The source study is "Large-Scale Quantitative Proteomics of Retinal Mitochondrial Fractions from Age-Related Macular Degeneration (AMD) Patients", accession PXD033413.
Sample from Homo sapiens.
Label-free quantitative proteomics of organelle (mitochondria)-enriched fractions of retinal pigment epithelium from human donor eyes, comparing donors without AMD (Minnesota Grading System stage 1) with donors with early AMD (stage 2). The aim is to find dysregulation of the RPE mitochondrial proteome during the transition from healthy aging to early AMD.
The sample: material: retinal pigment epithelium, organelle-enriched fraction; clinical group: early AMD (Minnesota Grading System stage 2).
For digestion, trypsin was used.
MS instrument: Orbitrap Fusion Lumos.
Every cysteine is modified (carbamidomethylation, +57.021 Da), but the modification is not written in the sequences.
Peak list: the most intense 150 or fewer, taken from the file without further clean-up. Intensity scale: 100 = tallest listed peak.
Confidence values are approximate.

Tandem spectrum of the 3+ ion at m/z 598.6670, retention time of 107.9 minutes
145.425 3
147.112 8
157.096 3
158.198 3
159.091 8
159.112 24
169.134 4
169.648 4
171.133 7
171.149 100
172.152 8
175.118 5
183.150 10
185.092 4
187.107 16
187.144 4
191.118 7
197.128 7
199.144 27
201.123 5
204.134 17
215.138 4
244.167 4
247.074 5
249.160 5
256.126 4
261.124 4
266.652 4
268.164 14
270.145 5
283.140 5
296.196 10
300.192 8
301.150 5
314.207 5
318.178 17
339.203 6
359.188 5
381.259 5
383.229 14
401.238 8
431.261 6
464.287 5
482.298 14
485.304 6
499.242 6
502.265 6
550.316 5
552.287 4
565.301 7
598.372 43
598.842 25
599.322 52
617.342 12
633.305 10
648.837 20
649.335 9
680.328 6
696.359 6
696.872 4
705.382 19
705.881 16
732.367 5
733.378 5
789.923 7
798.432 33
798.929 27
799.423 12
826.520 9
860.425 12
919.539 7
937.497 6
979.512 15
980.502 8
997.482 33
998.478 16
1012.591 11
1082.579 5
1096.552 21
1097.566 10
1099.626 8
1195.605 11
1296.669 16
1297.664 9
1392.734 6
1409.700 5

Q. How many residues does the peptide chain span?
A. Residue count: 16.

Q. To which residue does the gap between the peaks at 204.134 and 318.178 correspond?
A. The residue mass of asparagine (N) is 114.043, which matches the gap of 114.044.

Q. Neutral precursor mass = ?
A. In daltons, 1792.979, from (m/z − 1.00728) × 3.

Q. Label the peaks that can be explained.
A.
147.112	y1 +K
204.134	y2 +G
318.178	y3 +N
431.261	y4 +L
617.342	y5 +W
732.367	y6 +D
860.425	y7 +Q
997.482	y8 +H
499.242	y8++
1096.552	y9 +V
1296.669	y11 +TV
648.837	y11++
705.382	y12++ +L
798.432	y14++ +SV
199.144	b2 +VV
187.107	y2-NH3
301.150	y3-NH3
1392.734	y12-NH3
696.872	y12-NH3++
789.923	y14-NH3++
268.164	b3-H2O
171.149	a2
187.144	LT-CO internal
197.128	LT-H2O internal
201.123	TV internal
215.138	LT internal
296.196	VLT-H2O internal
300.192	SVL internal
314.207	VLT internal
401.238	SVLT internal
159.091	imm W
172.152	a2 M+1
649.335	y11++ M+1
705.881	y12++ M+1
798.929	y14++ M+1
998.478	y8 M+1
1297.664	y11 M+1

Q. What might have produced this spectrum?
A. VVSVLTVVHQDWLNGK, 99%

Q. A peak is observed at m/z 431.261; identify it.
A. m/z 431.261 = y4; the last 4 residues (LNGK), charge 1+.

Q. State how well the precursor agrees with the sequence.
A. The m/z calculates to 598.6685, so the error is -2.4 ppm.